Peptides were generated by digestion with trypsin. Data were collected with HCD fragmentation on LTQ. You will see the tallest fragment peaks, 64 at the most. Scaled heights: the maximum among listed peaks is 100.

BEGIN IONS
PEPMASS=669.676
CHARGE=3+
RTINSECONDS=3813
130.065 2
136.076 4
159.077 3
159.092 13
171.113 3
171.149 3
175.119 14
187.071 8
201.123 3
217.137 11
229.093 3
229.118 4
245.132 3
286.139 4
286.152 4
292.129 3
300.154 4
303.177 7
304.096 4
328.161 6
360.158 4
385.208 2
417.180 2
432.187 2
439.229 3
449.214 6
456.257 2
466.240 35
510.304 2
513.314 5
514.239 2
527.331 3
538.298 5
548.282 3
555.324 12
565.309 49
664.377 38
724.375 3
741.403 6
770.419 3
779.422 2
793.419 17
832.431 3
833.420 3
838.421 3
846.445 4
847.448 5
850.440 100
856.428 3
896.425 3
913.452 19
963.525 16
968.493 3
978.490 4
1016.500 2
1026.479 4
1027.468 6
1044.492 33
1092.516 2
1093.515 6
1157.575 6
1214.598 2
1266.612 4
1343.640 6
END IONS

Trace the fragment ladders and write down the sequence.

Since the precursor at m/z 669.676 has charge 3+, its neutral mass is 2006.006 Da.

y ladder (C-terminus first), start = water + proton (19.018):
y1 175.119: +156.101 = R
y2 303.177: +128.058 = Q
y3 466.240: +163.063 = Y
y4 565.309: +99.069 = V
y5 664.377: +99.068 = V
y6 793.419: +129.042 = E
y7 850.440: +57.021 = G
y8 963.525: +113.085 = L/I
y ion 1266.612: +303.087 = a gap that this step does not resolve
Step from the last y ion to MH+: 740.40 = a gap that this step does not resolve

For the b series, read from the N-terminus and start from a proton (1.007):
b ion 456.257: +455.250 = a gap that this step does not resolve
b ion 555.324: +99.067 = V
b ion 741.403: +186.079 = W
b ion 856.428: +115.025 = tentatively D
b ion 913.452: +57.024 = G
b ion 1044.492: +131.040 = M
b ion 1157.575: +113.083 = L/I
b ion 1214.598: +57.023 = G
b ion 1343.640: +129.042 = E

Reading, N- to C-terminus: [455.250 Da]VW[115.025 Da]GMLGEVVYQR (unresolved stretches are given as masses). L = Leu or Ile.

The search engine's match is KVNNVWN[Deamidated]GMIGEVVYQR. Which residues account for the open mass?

455.250 = KVNN (calculated 455.249)
115.025 = N[Deamidated] (calculated 115.027)
The whole peptide comes to 2006.004 Da, against 2006.006 measured.

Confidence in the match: secure
Identified fragments: 136.076 -> immonium Y, 159.077 -> int GE-CO, 159.092 -> immonium W, 171.113 -> int IG, 175.119 -> y1, 187.071 -> int GE, 201.123 -> int EV-CO, 217.137 -> int MI-CO, 229.093 -> int NN, 229.118 -> int EV, 245.132 -> int MI, 286.139 -> int GEV, 286.152 -> y2-NH3, 292.129 -> int YQ, 300.154 -> int IGE, 303.177 -> y2, 304.096 -> int N[Deamidated]GM, 328.161 -> int VNN, 385.208 -> int GEVV, 417.180 -> int N[Deamidated]GMI, 439.229 -> b4-NH3, 449.214 -> y3-NH3, 456.257 -> b4, 466.240 -> y3, 514.239 -> b9-NH3^2, 527.331 -> a5, 538.298 -> b5-NH3, 548.282 -> y4-NH3, 555.324 -> b5, 565.309 -> y4, 664.377 -> y5, 724.375 -> b6-NH3, 741.403 -> b6, 793.419 -> y6, 832.431 -> y7-H2O, 838.421 -> b7-H2O, 850.440 -> y7, 856.428 -> b7, 896.425 -> b8-NH3, 913.452 -> b8, 963.525 -> y8, 1016.500 -> a9, 1026.479 -> b9-H2O, 1027.468 -> b9-NH3, 1044.492 -> b9, 1157.575 -> b10, 1214.598 -> b11, 1266.612 -> y11, 1343.640 -> b12